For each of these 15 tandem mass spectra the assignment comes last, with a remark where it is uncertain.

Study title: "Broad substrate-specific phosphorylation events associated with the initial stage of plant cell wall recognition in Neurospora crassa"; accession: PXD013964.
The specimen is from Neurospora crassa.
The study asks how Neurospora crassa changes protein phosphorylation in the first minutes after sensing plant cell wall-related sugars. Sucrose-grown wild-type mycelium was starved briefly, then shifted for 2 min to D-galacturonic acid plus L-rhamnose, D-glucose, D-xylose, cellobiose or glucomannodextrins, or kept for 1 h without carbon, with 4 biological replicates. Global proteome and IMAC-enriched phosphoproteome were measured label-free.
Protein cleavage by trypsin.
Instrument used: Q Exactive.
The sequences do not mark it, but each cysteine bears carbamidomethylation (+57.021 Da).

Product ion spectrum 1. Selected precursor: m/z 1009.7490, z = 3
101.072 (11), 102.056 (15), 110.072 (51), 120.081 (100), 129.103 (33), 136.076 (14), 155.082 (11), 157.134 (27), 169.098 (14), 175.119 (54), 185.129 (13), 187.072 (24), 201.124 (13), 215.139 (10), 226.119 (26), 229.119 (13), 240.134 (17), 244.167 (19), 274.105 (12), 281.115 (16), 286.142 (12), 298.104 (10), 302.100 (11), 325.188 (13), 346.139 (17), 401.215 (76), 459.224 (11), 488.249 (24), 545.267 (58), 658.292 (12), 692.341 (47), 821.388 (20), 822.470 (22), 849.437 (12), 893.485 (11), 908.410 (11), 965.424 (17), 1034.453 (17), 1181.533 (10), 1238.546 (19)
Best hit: ALSGESMLDAVEGEDGEGFS[Phospho]GSEFGSPER picked at isotope +1
Probability correct: 0.90
Other candidates: n/a
Mods: phosphorylation on S20
Theoretical neutral mass: 3025.2172 Da
Share of listed intensity explained: 68%
Species: Neurospora crassa
Peak assignments:
102.056,imm. E
120.081,imm. F
157.134,a2
175.119,y1
185.129,b2
187.072,GE internal
201.124,LS internal
229.119,LD internal
244.167,a3
274.105,SGE internal
286.142,DAV internal
302.100,GED internal
401.215,y3
488.249,y4
545.267,b6
658.292,b7-H2O
692.341,y6
821.388,y7
908.410,y8
965.424,y9
1034.453,y10-H3PO4
1181.533,y11-H3PO4
1238.546,y12-H3PO4

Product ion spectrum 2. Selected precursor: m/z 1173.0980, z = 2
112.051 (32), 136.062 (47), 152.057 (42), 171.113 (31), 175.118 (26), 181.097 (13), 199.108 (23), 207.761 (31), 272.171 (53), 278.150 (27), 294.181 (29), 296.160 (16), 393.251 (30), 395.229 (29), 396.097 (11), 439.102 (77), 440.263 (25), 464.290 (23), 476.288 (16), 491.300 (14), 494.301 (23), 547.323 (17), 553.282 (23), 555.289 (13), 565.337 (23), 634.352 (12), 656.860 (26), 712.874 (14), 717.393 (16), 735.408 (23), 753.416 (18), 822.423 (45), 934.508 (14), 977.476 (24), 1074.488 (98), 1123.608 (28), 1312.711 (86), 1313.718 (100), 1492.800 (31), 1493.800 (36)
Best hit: TPPVVASTPT[Phospho]PPPAKPTAPSHGR picked at isotope +2
Probability correct: 0.85
Other candidates: n/a
Mods: phosphorylation on T10
Theoretical neutral mass: 2342.1784 Da
Share of listed intensity explained: 59%
Species: Neurospora crassa
Peak assignments:
171.113,a2
175.118,y1
181.097,b2-H2O
199.108,b2
278.150,b3-H2O
294.181,PPV internal
296.160,b3
393.251,PPVV internal
395.229,b4
464.290,PPVVA internal
476.288,b5-H2O
491.300,PPPAK internal
494.301,b5
547.323,b6-H2O
553.282,y5
565.337,b6
634.352,b7-H2O
656.860,y13++
735.408,b8-H2O
753.416,b8
822.423,y8
1312.711,y13
1313.718,y13 isotope
1492.800,y15-H3PO4
1493.800,y15-H3PO4 isotope

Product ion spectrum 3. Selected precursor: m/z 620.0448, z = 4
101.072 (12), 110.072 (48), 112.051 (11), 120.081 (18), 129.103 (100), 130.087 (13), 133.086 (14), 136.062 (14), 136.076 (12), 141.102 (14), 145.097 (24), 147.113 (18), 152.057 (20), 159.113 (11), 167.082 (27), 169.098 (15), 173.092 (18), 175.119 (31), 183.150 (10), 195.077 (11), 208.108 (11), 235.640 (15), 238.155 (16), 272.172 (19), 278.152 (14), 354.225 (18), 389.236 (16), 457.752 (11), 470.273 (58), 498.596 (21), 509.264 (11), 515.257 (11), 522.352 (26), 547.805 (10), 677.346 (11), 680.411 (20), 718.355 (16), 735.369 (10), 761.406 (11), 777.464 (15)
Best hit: KTSSSSVVS[Phospho]PPSLEHHTDIQMK picked at isotope +2
Probability correct: 0.55
Other candidates: n/a
Peak assignments:
101.072,imm. Q
110.072,imm. H
129.103,y1-H2O
130.087,y1-NH3
147.113,y1
278.152,y2
677.346,b7
718.355,y12++
735.369,y6

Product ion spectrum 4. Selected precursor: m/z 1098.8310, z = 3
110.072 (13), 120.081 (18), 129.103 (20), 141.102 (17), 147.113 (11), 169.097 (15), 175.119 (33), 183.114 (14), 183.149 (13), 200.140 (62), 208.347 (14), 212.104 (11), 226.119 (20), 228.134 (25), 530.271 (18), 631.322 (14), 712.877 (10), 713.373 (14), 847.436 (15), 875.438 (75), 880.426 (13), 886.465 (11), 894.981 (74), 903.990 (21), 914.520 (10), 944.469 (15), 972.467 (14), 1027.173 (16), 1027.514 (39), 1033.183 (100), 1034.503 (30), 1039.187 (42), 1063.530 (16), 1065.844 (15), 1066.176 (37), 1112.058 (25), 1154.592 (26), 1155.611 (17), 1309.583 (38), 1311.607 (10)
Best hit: NISQDYAYRES[Phospho]PGPLGGRPLS[Phospho]PFTGGPGSR picked at isotope +1
Probability correct: 0.75
Other candidates: NIS[Phospho]QDYAYRESPGPLGGRPLS[Phospho]PFTGGPGSR picked at isotope +1 - 0.15
Species: Neurospora crassa
Peak assignments under the best match:
120.081,imm. F
175.119,y1
200.140,a2
212.104,GGP internal
228.134,b2
530.271,y6
631.322,y7
712.877,y15-H3PO4++
713.373,y15-H3PO4++ isotope
875.438,y9
894.981,y19-H3PO4++
944.469,y10-H3PO4
972.467,b18-H3PO4++
1065.844,p-H3PO4+++
1066.176,p-H3PO4+++ isotope
1154.592,y12-H3PO4
1309.583,b11-H3PO4

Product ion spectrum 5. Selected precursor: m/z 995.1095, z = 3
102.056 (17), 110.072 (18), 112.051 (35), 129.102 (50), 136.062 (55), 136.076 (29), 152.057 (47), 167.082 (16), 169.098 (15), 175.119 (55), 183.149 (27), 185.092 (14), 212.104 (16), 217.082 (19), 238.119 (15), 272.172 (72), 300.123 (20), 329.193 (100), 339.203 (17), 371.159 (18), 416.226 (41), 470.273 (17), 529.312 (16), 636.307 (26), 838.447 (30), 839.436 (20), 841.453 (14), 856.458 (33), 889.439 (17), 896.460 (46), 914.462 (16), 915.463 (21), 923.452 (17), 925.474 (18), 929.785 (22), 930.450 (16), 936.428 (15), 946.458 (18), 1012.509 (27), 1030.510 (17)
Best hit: LSETASS[Phospho]PIQN[Deamidated]GTSEANNASSPTELSPGR
Probability correct: 0.35
Other candidates: LSETASSPIQNGTSEANNASS[Phospho]PTELSPGR picked at isotope +1 - 0.10; LSETASS[Phospho]PIQNGTSEAN[Deamidated]NASSPTELSPGR - 0.05
Peak assignments under the best match:
102.056,imm. E
175.119,y1
329.193,y3
339.203,PIQ internal
416.226,y4
529.312,y5
838.447,y8-H2O
839.436,y8-NH3
856.458,y8
925.474,y9-H2O
936.428,y19-H2O++
1012.509,y10-H2O
1030.510,y10

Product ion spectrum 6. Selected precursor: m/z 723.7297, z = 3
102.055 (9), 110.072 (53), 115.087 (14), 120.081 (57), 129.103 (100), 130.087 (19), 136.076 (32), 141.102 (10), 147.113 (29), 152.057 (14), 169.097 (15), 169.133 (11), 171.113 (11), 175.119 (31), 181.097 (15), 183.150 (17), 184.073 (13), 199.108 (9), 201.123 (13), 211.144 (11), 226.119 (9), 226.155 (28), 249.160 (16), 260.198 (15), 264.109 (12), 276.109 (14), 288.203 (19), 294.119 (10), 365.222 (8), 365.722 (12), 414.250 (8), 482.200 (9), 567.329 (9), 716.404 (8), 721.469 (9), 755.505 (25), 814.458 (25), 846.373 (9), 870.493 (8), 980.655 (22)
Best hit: SSHST[Phospho]PSPTLLPKPAITILK picked at isotope +1
Probability correct: 0.25
Other candidates: SSHSTPS[Phospho]PTLLPKPAITILK picked at isotope +1 - 0.20; S[Phospho]SHSTPSPTLLPKPAITILK picked at isotope +1 - 0.15; SSHS[Phospho]TPSPTLLPKPAITILK picked at isotope +1 - 0.10
Peak assignments under the best match:
110.072,imm. H
129.103,y1-H2O
130.087,y1-NH3
147.113,y1
260.198,y2
294.119,b3-H2O
482.200,b5-H3PO4
755.505,y7
980.655,y9

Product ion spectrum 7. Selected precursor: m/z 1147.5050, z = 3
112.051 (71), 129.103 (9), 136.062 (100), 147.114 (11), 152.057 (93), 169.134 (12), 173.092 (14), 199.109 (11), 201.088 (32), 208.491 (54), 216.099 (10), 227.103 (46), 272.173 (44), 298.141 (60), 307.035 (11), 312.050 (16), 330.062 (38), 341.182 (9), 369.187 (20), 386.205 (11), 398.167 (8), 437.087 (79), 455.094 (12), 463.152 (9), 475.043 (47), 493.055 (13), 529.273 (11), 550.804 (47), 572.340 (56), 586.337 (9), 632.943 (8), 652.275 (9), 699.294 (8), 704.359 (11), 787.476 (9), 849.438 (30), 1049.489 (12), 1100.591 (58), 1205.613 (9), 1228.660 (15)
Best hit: AESQAET[Phospho]PNNQDT[Phospho]PVPEAATGAPSESKPATGVK picked at isotope +1
Probability correct: 0.70
Other candidates: AES[Phospho]QAETPNNQDT[Phospho]PVPEAATGAPSESKPATGVK picked at isotope +1 - 0.10; AES[Phospho]QAET[Phospho]PNNQDTPVPEAATGAPSESKPATGVK picked at isotope +1 - 0.05
Species: Neurospora crassa
Peak assignments under the best match:
129.103,y1-H2O
147.114,y1
173.092,a2
201.088,b2
298.141,PEA internal
398.167,b4-H2O
550.804,y11++
572.340,y6
699.294,b7-H3PO4
787.476,y8
849.438,y18++
1100.591,y11
1228.660,y13

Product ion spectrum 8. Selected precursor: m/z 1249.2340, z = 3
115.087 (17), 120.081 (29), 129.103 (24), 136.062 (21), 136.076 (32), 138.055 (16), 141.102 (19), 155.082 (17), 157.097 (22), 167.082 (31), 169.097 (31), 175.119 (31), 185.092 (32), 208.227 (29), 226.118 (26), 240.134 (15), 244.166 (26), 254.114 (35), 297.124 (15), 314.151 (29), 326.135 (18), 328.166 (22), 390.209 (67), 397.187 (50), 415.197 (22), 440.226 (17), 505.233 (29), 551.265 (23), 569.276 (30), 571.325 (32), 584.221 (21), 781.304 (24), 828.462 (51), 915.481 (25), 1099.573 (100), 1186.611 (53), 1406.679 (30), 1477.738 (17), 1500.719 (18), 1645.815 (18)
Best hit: ATS[Phospho]PFTPTSPFSYGGYSPSSPAAGYSPSSPLLDSAGR picked at isotope +1
Probability correct: 0.20
Other candidates: ATSPFT[Phospho]PTSPFSYGGYSPSSPAAGYSPSSPLLDSAGR picked at isotope +1 - 0.15; ATSPFTPTS[Phospho]PFSYGGYSPSSPAAGYSPSSPLLDSAGR picked at isotope +1 - 0.10; ATSPFTPTSPFSYGGYS[Phospho]PSSPAAGYSPSSPLLDSAGR picked at isotope +1 - 0.10
Peak assignments under the best match:
120.081,imm. F
136.076,imm. Y
141.102,PA-CO internal
155.082,b2-H2O
157.097,SP-CO internal
167.082,SP-H2O internal
169.097,PA internal
175.119,y1
185.092,SP internal
240.134,PAA internal
390.209,y4
505.233,y5
584.221,b5
828.462,y8
915.481,y9
1099.573,y11
1186.611,y12
1406.679,y14
1477.738,y15
1645.815,y17

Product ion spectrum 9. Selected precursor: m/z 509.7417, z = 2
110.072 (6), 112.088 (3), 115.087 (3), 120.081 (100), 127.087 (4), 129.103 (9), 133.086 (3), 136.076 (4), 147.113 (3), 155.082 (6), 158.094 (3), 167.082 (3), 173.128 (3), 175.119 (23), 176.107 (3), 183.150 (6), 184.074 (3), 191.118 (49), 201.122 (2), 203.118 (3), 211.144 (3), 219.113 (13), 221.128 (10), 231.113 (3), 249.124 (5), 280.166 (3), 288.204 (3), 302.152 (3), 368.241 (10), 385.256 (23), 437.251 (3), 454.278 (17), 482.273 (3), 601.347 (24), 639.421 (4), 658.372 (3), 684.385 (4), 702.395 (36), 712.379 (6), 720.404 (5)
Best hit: AFTFS[Phospho]PIR
Probability correct: 0.99
Other candidates: n/a
Mods: phosphorylation on S5
Theoretical neutral mass: 1017.4685 Da
Share of listed intensity explained: 77%
Species: Neurospora crassa
Peak assignments:
112.088,imm. R-NH3
120.081,imm. F
158.094,y1-NH3
175.119,y1
183.150,PI-CO internal
191.118,a2
211.144,PI internal
219.113,b2
221.128,FT-CO internal
231.113,FT-H2O internal
249.124,FT internal
288.204,y2
302.152,b3-H2O
385.256,y3
454.278,y4-H3PO4
601.347,y5-H3PO4
702.395,y6-H3PO4

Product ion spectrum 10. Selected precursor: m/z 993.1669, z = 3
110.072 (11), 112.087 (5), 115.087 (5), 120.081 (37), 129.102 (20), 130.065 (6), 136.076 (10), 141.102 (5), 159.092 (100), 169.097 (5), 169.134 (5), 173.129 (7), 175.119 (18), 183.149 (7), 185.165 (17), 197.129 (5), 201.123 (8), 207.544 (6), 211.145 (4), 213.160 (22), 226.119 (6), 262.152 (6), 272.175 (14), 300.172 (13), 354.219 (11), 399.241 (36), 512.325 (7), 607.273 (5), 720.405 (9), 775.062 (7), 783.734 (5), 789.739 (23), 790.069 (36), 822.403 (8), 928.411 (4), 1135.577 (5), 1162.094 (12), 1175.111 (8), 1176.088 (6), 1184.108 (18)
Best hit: VLWLPPFGEETTS[Phospho]PVAATPIRPSTSSR picked at isotope +1
Probability correct: 0.65
Other candidates: VLWLPPFGEETT[Phospho]SPVAATPIRPSTSSR picked at isotope +1 - 0.10; VLWLPPFGEET[Phospho]TSPVAATPIRPSTSSR picked at isotope +1 - 0.05
Peak assignments under the best match:
112.087,imm. R-NH3
120.081,imm. F
159.092,imm. W
169.134,PV-CO internal
175.119,y1
183.149,LP-CO internal
185.165,a2
197.129,PV internal
211.145,LP internal
213.160,b2
262.152,y2
272.175,LW-CO internal
300.172,LW internal
399.241,b3
512.325,b4
720.405,y14++
1135.577,y22-H3PO4++
1184.108,y23-H3PO4++

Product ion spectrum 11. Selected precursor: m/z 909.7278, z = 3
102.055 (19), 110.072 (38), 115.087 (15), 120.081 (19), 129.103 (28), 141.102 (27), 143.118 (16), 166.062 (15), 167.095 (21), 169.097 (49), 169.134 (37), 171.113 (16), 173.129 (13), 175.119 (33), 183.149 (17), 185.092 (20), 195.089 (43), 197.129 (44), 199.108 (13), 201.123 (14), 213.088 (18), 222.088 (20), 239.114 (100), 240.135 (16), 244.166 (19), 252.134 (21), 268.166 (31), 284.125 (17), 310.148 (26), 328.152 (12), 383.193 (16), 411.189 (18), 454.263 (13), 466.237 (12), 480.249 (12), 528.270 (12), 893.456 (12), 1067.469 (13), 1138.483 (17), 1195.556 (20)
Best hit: THADDS[Phospho]VLVGRSPQ[Deamidated]DQNGGMNGAYR picked at isotope +1
Probability correct: 0.30
Other candidates: THADDS[Phospho]VLVGRSPQDQNGGMN[Deamidated]GAYR picked at isotope +1 - 0.20; THADDSVLVGRS[Phospho]PQDQNGGMNGAYR picked at isotope +2 - 0.15; THADDS[Phospho]VLVGRSPQDQN[Deamidated]GGMNGAYR picked at isotope +1 - 0.10
Peak assignments under the best match:
110.072,imm. H
175.119,y1
239.114,b2
310.148,b3
411.189,b8-H3PO4++
466.237,y4
1067.469,y10

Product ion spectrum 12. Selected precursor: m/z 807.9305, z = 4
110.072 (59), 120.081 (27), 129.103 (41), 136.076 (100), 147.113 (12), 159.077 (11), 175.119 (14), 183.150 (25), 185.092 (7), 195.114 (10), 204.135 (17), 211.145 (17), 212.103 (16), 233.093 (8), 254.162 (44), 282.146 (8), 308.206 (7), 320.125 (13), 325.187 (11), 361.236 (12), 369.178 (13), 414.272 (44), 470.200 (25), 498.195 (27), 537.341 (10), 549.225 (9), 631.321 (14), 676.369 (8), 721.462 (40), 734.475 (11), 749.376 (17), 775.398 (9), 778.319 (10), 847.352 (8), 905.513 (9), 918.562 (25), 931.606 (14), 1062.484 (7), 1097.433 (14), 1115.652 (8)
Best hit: RPS[Phospho]QSAASYSLYPPSSPPITKPLPPLPLGK picked at isotope +2
Probability correct: 0.45
Other candidates: RPSQS[Phospho]AASYSLYPPSSPPITKPLPPLPLGK picked at isotope +2 - 0.35
Peak assignments under the best match:
129.103,y1-H2O
136.076,imm. Y
147.113,y1
159.077,SA internal
183.150,PI-CO internal
185.092,PS internal
195.114,PP internal
204.135,y2
211.145,PI internal
254.162,b2
282.146,PPS internal
361.236,y7++
369.178,PPSS internal
414.272,y4
537.341,PPITK internal
549.225,b4
721.462,y7
734.475,y14++
778.319,b7
847.352,b8-H2O
918.562,y18++
931.606,y9
1097.433,b10-H2O

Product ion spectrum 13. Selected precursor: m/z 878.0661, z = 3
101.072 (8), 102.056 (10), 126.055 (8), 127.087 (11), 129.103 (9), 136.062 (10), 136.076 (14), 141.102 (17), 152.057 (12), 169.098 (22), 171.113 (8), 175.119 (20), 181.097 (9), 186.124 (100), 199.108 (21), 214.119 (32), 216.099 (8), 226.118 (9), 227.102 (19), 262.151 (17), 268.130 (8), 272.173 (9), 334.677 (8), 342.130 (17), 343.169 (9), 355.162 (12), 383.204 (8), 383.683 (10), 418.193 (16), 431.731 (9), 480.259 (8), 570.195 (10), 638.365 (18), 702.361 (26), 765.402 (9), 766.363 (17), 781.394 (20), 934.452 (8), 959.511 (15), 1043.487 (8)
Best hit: QPTPTPT[Phospho]PEQPTNEVNVEESASAK picked at isotope +1
Probability correct: 0.10
Other candidates: QPT[Phospho]PTPTPEQPTNEVNVEESASAK picked at isotope +1 - 0.10; QPTPT[Phospho]PTPEQPTNEVNVEESASAK picked at isotope +1 - 0.10
Peak assignments under the best match:
101.072,a1
102.056,imm. E
129.103,y1-H2O
226.118,b2
934.452,y9

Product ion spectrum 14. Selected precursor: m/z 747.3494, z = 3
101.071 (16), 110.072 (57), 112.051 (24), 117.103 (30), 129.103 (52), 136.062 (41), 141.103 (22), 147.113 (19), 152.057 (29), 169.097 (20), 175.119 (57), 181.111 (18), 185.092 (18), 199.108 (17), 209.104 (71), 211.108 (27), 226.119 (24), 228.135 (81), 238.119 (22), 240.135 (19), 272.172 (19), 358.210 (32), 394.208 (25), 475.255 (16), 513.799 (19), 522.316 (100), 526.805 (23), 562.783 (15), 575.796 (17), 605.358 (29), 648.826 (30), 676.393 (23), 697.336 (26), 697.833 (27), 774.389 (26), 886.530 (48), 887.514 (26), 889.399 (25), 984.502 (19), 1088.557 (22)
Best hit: KSAAPQTQS[Phospho]QDEIDLAAEQK picked at isotope +2
Probability correct: 0.40
Other candidates: KSAAPQT[Phospho]QSQDEIDLAAEQK picked at isotope +2 - 0.25
Peak assignments under the best match:
101.071,imm. Q
129.103,y1-H2O
147.113,y1
199.108,b2-NH3
228.135,b5++
358.210,b4
475.255,y4

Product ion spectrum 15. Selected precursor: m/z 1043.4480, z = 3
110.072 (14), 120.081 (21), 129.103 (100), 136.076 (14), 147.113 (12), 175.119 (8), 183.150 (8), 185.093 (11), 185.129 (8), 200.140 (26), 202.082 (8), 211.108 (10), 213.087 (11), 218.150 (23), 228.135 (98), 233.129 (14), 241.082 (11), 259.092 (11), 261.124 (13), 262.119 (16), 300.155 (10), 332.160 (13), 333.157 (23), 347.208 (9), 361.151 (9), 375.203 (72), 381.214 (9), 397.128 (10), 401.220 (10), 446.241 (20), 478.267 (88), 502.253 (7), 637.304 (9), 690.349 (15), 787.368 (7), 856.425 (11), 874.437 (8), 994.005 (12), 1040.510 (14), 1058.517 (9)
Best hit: INFAKPPSAS[Phospho]N[Deamidated]T[Phospho]PGHDGAFPSPSPDPYAK
Probability correct: 0.35
Other candidates: INFAKPPSASNT[Phospho]PGHDGAFPS[Phospho]PSPDPYAK picked at isotope +1 - 0.20; INFAKPPS[Phospho]ASNTPGHDGAFPS[Phospho]PSPDPYAK picked at isotope +1 - 0.10; INFAKPPS[Phospho]ASNT[Phospho]PGHDGAFPSPSPDPYAK picked at isotope +1 - 0.05
Peak assignments under the best match:
110.072,imm. H
120.081,imm. F
129.103,y1-H2O
136.076,imm. Y
147.113,y1
185.093,PS internal
200.140,a2
211.108,b2-NH3
213.087,PD internal
218.150,y2
228.135,b2
233.129,PY-CO internal
261.124,PY internal
262.119,NF internal
332.160,FPS internal
333.157,NFA internal
347.208,a3
375.203,b3
381.214,y3
446.241,b4
478.267,y4
690.349,y6
856.425,y8-H2O
874.437,y8
1040.510,y10-H2O
1058.517,y10